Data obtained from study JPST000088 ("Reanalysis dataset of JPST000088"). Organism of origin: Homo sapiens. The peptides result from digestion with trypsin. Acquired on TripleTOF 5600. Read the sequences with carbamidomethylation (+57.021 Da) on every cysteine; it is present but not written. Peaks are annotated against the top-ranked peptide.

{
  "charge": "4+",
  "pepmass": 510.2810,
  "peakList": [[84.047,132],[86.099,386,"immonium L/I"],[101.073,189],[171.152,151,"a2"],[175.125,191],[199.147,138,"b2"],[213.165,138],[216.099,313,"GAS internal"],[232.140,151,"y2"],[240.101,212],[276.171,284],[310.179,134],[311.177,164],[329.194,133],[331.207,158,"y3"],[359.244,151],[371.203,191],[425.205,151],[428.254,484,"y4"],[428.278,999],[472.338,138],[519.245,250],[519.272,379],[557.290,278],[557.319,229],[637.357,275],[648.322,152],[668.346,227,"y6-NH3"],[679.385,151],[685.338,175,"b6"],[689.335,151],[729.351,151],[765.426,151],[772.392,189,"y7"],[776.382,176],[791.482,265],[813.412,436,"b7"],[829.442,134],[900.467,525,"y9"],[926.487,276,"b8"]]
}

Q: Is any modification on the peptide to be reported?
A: No, none.

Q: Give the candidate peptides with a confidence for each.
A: VVIEDEQLVLGASQEPVGR [very strong]

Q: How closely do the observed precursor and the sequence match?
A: Calculated m/z 510.2758 implies an error of +10.1 ppm.